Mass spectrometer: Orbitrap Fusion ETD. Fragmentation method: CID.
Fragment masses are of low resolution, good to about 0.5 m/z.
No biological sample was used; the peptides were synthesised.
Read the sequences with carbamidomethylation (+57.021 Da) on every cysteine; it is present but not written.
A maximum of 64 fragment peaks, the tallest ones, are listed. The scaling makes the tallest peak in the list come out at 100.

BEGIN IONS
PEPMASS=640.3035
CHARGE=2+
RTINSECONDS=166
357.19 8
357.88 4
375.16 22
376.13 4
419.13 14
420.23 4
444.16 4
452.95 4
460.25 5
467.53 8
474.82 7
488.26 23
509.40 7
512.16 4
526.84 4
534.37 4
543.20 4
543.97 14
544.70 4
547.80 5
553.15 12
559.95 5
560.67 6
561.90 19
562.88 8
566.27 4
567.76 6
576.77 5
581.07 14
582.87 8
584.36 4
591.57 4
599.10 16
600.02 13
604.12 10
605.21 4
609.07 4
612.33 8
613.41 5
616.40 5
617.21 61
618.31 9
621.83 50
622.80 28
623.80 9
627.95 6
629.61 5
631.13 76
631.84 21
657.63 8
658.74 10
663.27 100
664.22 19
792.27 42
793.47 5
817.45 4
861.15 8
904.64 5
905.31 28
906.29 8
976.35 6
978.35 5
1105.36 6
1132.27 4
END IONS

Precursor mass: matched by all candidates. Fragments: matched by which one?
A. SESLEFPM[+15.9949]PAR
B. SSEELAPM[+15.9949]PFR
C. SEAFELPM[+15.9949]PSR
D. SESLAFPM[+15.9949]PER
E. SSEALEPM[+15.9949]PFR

SSEALEPM[+15.9949]PFR, choice E.

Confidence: 99%
Fragment matches: {"663.27": "y5", "631.13": "precursor-H2O++", "617.21": "b6", "792.27": "y6", "905.31": "y7", "488.26": "b5", "375.16": "b4", "664.22": "y5 iso1", "419.13": "y3", "553.15": "y9++", "618.31": "b6 iso1", "357.19": "b4-H2O", "906.29": "y7 iso1", "976.35": "y8", "793.47": "y6 iso1", "420.23": "y3 iso1", "376.13": "b4 iso1", "566.27": "y4"}